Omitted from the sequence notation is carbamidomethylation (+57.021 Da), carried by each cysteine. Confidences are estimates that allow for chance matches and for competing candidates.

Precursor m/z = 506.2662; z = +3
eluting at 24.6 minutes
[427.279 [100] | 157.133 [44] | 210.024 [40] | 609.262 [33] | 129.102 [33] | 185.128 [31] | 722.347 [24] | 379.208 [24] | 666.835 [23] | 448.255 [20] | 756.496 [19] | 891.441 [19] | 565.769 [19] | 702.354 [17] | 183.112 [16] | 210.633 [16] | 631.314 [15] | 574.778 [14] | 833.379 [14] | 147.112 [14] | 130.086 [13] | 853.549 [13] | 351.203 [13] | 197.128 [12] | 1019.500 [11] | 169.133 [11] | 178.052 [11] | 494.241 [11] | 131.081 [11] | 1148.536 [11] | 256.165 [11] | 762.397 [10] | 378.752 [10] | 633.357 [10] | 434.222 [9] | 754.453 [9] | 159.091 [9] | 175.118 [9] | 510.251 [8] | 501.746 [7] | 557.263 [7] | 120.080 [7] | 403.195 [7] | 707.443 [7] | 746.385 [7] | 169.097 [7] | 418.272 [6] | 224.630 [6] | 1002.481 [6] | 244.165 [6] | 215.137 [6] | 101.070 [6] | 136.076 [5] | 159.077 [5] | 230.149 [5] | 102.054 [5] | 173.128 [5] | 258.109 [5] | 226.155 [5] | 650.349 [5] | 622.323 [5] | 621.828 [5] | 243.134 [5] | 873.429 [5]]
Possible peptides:
#1 LAALEQEEAKTGEK [99%]
PTMs: none | Theoretical neutral mass: 1515.7781 Da | Precursor error: -0.8 ppm | Intensity explained: 39% | Backbone bonds with an ion: 10 of 13 | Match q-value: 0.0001 | Organism: Mus musculus | Measured neutral mass: 1515.777 Da
Fragment assignments:
147.11,y(1)
434.22,y(4)
633.36,y(6)
762.40,y(7)
891.44,y(8)
1019.50,y(9)
510.25,y(9)^2
1148.54,y(10)
574.78,y(10)^2
631.31,y(11)^2
666.84,y(12)^2
702.35,y(13)^2
185.13,b(2)
256.17,b(3)
129.10,y(1)-18
130.09,y(1)-17
873.43,y(8)-18
1002.48,y(9)-17
501.75,y(9)-17^2
565.77,y(10)-18^2
157.13,a(2)
101.07,imm(Q)
102.05,imm(E)

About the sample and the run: Sample species: Mus musculus. Conditions of this sample: material: keratinocytes; genotype: Cre-inducible TurboID-MAP3K1 transgenic. Protein digestion was performed with trypsin. Measured on Orbitrap Eclipse (HCD).